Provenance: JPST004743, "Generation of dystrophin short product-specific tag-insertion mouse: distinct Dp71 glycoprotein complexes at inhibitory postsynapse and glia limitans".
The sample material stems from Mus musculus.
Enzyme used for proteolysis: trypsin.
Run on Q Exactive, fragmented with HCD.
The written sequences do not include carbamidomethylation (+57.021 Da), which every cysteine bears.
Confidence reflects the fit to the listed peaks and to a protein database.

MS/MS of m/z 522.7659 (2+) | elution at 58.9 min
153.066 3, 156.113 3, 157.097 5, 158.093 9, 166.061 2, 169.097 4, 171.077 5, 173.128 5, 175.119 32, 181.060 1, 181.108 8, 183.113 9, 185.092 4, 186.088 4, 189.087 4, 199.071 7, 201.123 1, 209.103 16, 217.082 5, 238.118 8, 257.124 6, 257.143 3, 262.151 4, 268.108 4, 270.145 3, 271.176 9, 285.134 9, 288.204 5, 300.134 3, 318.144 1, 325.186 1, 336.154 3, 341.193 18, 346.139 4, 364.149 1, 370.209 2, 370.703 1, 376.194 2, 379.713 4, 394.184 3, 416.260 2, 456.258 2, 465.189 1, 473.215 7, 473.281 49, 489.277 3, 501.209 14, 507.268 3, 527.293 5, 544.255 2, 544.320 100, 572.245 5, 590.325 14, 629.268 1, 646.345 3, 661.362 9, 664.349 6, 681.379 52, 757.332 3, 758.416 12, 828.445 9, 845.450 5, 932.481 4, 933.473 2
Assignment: (fo)-STFHAGQLR - 80%; or S(fo)TFHAGQLR - 5%
Source protein: Serine/threonine-protein kinase MARK2 (Mark2, Q05512)
Residues: 592-600
Protein's organism: Mus musculus
Identified fragments, taking the likeliest candidate: 158.093 (y1-NH3), 175.119 (y1), 181.108 (internal HA-CO), 186.088 (internal GQ), 189.087 (a2), 199.071 (b2-H2O), 209.103 (internal HA), 217.082 (b2), 257.124 (internal AGQ), 271.176 (y2-NH3), 285.134 (internal FH), 288.204 (y2), 336.154 (a3), 341.193 (y6^2), 346.139 (b3-H2O), 364.149 (b3), 370.209 (internal AGQL), 394.184 (internal HAGQ), 416.260 (y3), 456.258 (y4-NH3), 473.215 (a4), 473.281 (y4), 501.209 (b4), 527.293 (y5-NH3), 544.320 (y5), 572.245 (b5), 629.268 (b6), 664.349 (y6-NH3), 681.379 (y6), 757.332 (b7), 828.445 (y7)